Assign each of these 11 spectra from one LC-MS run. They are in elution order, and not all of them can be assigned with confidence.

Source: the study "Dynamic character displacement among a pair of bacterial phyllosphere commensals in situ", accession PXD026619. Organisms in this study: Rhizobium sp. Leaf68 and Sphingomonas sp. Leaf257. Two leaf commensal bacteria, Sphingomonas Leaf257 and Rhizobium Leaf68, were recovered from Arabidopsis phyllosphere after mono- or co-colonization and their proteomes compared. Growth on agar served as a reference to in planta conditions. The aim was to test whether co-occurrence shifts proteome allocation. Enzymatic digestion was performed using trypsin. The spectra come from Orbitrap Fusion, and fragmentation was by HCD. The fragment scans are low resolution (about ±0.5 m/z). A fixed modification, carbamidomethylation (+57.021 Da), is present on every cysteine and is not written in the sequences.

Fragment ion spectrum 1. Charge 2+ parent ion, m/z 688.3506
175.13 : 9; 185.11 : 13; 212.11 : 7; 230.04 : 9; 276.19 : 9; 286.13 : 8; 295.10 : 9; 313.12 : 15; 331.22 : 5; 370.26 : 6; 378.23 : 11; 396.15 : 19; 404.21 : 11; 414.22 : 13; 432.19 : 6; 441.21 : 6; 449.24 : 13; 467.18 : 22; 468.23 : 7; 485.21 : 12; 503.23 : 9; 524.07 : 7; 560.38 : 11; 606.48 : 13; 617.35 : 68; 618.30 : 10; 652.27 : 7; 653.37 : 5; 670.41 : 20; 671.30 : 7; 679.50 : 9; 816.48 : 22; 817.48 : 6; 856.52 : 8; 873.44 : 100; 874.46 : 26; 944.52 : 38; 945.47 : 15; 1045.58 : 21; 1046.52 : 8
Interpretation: AGTTTAGQAGGVQTR, probability 0.99
Backbone bonds with an ion: 10 of 14
Interpreted peaks: 873.44 y9+ | 617.35 y6+ | 944.52 y10+ | 874.46 y9+ isotope | 816.48 y8+ | 1045.58 y11+ | 670.41 y7-H2O+ or b8-H2O+ | 945.47 y10+ isotope | 313.12 b4-H2O+ | 414.22 b5-H2O+ | 485.21 b6-H2O+ | 404.21 y3+ | 560.38 y5+ | 618.30 y6+ isotope | 276.19 y2+ | 230.04 b3+ | 175.13 y1+ | 503.23 b6+ or y4+ | 679.50 precursor-H2O++ | 1046.52 y11+ isotope | 212.11 b3-H2O+ | 432.19 b5+ | 817.48 y8+ isotope | 331.22 b4+

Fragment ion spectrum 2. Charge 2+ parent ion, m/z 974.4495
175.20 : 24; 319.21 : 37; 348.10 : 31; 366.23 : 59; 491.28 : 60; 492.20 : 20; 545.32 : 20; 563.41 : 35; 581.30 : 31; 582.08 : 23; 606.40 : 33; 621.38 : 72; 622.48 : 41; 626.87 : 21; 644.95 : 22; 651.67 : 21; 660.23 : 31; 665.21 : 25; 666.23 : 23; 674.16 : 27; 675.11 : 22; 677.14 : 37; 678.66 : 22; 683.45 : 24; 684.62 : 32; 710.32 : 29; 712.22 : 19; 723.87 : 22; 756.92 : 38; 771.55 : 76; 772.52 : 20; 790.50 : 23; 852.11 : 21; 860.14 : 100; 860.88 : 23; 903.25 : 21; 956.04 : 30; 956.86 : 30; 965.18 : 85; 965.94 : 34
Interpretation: EVHGGTPYGASTLADGDGSR with an M+1 precursor, probability 0.99
Backbone bonds with an ion: 8 of 19
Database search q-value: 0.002
Interpreted peaks: 860.14 y18++ | 965.18 precursor-H2O++ | 491.28 y5+ | 366.23 b3+ | 319.21 y3+ | 563.41 b6-H2O+ | 606.40 y6+ | 581.30 b6+ | 175.20 y1+ | 790.50 y8+ | 492.20 y5+ isotope

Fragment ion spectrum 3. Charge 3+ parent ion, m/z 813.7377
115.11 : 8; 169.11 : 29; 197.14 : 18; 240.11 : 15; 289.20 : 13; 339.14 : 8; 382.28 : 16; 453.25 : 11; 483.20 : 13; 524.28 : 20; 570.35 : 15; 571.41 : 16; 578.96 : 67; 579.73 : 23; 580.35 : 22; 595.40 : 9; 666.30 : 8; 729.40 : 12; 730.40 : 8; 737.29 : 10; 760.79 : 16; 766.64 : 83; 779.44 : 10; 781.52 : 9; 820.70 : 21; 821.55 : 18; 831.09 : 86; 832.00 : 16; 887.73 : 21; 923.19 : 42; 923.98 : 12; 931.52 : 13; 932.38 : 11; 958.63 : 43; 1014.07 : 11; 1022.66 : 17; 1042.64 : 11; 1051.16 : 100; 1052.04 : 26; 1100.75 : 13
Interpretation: AAPVGQAAIPAAGGEPQSDAQQINR + a sodium ion in place of a proton (+21.982 Da) (site open), probability 0.40; or none of these, probability 0.60
Interpreted peaks: 1051.16 y21++ | 831.09 y16++ | 578.96 y10++ | 958.63 y19++ | 923.19 y18++ | 887.73 y17++ | 524.28 b6+ | 1022.66 y20++ | 240.11 b3+ | 289.20 y2+ | 1100.75 y22++ | 931.52 y8+ | 729.40 y6+ | 779.44 b9+ | 595.40 b7+ | 115.11 a2+ | 666.30 b8+ | 339.14 b4+

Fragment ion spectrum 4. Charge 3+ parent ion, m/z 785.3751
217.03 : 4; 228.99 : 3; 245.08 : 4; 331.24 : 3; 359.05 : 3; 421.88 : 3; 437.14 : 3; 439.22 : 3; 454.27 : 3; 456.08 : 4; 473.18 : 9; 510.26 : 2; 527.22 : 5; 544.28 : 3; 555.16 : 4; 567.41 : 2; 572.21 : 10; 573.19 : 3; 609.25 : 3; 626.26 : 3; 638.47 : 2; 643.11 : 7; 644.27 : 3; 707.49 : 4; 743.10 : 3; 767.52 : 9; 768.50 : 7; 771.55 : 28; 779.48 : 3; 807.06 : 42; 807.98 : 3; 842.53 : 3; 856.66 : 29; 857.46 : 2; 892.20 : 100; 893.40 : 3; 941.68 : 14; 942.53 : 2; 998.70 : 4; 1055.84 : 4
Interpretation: DENNVAVAGAEGAAQDATQGRGPR, probability 0.90
Backbone bonds with an ion: 9 of 23
Source protein: Small ribosomal subunit protein uS5 (rpsE, A0A147IT78)
Location: 3-26
Interpreted peaks: 892.20 y19++ | 807.06 y17++ | 856.66 y18++ | 771.55 y7+ or y16++ | 941.68 y20++ | 572.21 b5+ | 473.18 b4+ | 456.08 b4-NH3+ | 998.70 y21++ | 707.49 y14++ | 217.03 a2+ | 245.08 b2+ | 573.19 b5+ isotope | 842.53 y8+ | 421.88 y8++ | 359.05 b3+ | 743.10 y15++ | 331.24 a3+

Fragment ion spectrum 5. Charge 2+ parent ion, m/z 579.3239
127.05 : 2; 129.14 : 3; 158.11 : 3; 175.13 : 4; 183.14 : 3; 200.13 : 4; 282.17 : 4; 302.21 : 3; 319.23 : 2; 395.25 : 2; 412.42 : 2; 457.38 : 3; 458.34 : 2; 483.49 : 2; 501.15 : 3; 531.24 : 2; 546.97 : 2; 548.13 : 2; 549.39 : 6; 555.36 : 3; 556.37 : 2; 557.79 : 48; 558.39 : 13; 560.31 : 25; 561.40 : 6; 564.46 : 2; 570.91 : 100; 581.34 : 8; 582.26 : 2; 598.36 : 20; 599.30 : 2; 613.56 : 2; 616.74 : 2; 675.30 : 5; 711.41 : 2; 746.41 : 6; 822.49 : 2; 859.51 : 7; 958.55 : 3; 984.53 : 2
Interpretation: (+43.01)-RVLADIQSGR, probability 0.90
Backbone bonds with an ion: 8 of 9
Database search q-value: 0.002
Interpreted peaks: 560.31 y5+ | 598.36 b5+ | 581.34 b5-NH3+ | 859.51 y8+ | 561.40 y5+ isotope | 746.41 y7+ | 675.30 y6+ | 175.13 y1+ | 200.13 b1+ | 282.17 b2-NH3+ | 158.11 y1-NH3+ | 302.21 y3-NH3+ | 958.55 y9+ | 395.25 b3-NH3+ | 319.23 y3+ | 412.42 b3+ | 582.26 b5-NH3+ isotope | 711.41 b6+ | 599.30 b5+ isotope | 822.49 b7-NH3+

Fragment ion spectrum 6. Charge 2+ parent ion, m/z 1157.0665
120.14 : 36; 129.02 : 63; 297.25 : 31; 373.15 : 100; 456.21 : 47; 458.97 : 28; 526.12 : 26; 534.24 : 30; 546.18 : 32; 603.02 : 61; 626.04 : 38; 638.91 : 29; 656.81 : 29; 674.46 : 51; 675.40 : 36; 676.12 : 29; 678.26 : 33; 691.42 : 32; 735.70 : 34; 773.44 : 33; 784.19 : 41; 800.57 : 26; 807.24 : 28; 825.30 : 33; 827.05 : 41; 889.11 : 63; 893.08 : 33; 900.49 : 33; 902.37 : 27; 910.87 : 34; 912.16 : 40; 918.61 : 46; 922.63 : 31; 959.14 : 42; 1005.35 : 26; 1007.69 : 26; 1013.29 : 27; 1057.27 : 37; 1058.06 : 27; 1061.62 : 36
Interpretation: FAETLEKVCVQTVENGQMTK with an M+1 precursor, probability 0.75; or none of these, probability 0.25
Interpreted peaks: 918.61 b8+ | 1061.62 b9-NH3+ | 678.26 y6+ | 900.49 b8-H2O+ | 691.42 b6+ | 534.24 a5+ | 807.24 y7+ | 1007.69 y9+

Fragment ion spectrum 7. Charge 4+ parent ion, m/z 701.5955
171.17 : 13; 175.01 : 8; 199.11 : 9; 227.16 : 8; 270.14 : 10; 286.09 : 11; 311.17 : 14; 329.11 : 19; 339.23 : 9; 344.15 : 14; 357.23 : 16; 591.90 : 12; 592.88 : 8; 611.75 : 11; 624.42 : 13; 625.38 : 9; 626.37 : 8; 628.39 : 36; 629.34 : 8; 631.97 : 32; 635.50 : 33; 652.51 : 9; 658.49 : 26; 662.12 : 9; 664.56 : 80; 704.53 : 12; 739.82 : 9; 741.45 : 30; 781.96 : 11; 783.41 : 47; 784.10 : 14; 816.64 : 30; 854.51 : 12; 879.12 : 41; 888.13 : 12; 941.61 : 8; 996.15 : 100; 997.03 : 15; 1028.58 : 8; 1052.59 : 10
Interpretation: AN(+0.98)GLVMLLPHGYEGQGPEHSSARPER, probability 0.85; or none of these, probability 0.15
Backbone bonds with an ion: 11 of 25
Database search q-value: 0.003
Interpreted peaks: 996.15 y18++ | 664.56 y18+++ | 783.41 y21+++ | 879.12 y16++ | 628.39 y5+ | 631.97 y17+++ | 816.64 y22+++ | 329.11 a4+ | 357.23 b4+ | 704.53 y13++ | 611.75 y11++ | 286.09 y2-H2O+ | 1052.59 y19++ | 339.23 b4-H2O+ | 739.82 y20+++ | 227.16 b3-NH3+ | 175.01 y1+ | 629.34 y5+ isotope

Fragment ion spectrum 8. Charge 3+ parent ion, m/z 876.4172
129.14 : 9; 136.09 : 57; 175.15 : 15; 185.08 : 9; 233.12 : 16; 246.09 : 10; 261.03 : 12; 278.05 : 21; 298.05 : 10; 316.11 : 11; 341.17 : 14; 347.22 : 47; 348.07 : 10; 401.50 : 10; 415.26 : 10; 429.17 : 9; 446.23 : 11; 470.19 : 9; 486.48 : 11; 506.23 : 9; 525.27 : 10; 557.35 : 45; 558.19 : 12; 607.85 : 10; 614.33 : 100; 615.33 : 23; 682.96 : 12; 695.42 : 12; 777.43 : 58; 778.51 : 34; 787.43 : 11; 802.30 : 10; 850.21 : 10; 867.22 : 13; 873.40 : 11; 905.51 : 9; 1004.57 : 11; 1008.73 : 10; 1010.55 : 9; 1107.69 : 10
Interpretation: YNPAN(+0.98)GALAVEADAYSNQYGPITAR, probability 0.75; or none of these, probability 0.25
Interpreted peaks: 614.33 y6+ | 777.43 y7+ | 136.09 imm(Y) | 347.22 y3+ | 557.35 y5+ | 778.51 y7+ isotope | 615.33 y6+ isotope | 278.05 b2+ | 175.15 y1+ | 558.19 y5+ isotope | 261.03 b2-NH3+ | 446.23 b4+ | 873.40 b9+ | 246.09 y2+ | 802.30 b8+ | 429.17 b4-NH3+ | 905.51 y8+

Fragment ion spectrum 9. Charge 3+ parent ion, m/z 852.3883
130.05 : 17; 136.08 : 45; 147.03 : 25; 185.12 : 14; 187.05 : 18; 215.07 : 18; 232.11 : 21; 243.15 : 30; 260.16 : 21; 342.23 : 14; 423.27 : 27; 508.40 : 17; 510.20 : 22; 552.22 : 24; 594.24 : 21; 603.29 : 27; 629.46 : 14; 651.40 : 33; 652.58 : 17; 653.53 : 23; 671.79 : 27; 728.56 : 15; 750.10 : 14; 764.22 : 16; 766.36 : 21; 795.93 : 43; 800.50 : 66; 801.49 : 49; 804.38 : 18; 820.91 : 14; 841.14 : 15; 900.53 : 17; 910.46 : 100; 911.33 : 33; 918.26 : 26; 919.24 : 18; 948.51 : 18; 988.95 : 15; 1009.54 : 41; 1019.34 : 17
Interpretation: (+43.01)-GMTMGHEMTGEVIEVGSDVEYIK, probability 0.70; or none of these, probability 0.30
Interpreted peaks: 910.46 y8+ | 136.08 imm(Y) | 1009.54 y9+ | 651.40 y5+ | 911.33 y8+ isotope | 243.15 y2-NH3+ | 603.29 b11++ | 423.27 y3+ | 918.26 b8+ | 147.03 y1+ | 552.22 y4+ | 510.20 b9++ | 232.11 b2+ | 766.36 y6+ | 594.24 b11-H2O++ | 260.16 y2+ | 919.24 b8+ isotope | 652.58 y5+ isotope | 1019.34 b9+ | 130.05 y1-NH3+

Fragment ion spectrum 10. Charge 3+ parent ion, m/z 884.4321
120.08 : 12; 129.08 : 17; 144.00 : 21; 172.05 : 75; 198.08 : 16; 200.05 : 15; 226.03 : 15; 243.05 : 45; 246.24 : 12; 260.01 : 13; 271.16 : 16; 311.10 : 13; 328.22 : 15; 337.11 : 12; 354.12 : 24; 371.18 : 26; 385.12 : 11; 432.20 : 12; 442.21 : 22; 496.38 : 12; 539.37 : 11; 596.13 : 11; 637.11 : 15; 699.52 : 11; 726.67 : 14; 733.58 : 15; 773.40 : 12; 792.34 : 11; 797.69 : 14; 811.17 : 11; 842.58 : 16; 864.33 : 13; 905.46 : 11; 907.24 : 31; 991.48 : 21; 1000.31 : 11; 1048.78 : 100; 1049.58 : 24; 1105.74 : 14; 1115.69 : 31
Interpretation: (+43.01)-QAQANPWEAFAAAHPIGSTVEGEVK, probability 0.90
Backbone bonds with an ion: 13 of 24
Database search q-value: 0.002
Source protein: 30S ribosomal protein S1 (rpsA, A0A147J5T8)
Location: 355-379
Interpreted peaks: 1048.78 y20++ | 172.05 b1+ | 243.05 b2+ | 1115.69 y11+ | 907.24 y18++ | 371.18 b3+ | 354.12 b3-NH3+ | 442.21 b4+ | 144.00 a1+ | 129.08 y1-H2O+ | 842.58 y17++ | 733.58 y15++ | 226.03 b2-NH3+ | 1105.74 y21++ | 120.08 imm(F) | 432.20 y4+ | 246.24 y2+ | 1000.31 y19++ | 905.46 y9+ | 699.52 y20+++

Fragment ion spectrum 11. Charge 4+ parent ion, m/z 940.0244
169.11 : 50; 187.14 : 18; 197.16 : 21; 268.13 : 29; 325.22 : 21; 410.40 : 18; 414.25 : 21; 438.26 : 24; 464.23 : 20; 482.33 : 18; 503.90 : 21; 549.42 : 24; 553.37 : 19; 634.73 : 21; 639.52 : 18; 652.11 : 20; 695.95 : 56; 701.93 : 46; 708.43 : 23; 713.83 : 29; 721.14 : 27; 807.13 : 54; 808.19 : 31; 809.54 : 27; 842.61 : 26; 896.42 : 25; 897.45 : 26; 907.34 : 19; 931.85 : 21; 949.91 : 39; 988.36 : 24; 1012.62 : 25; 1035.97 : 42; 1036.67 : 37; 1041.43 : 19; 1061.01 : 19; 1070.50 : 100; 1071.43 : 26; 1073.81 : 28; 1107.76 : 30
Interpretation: GLPVATIAQINANGGKLPSGTIAPLSPLVVVSGDN(+0.98)RMK, probability 0.40; or none of these, probability 0.60
Interpreted peaks: 1070.50 y21++ | 807.13 y15++ | 701.93 y13++ | 1035.97 y31+++ | 949.91 y18++ | 268.13 b3+ | 713.83 y21+++ | 721.14 y6+ | 842.61 y16++ | 1012.62 y20-H2O++ or y30+++ | 438.26 b5+ | 549.42 y4+ | 503.90 y9++ | 931.85 y28+++ | 907.34 y8+ | 553.37 y10++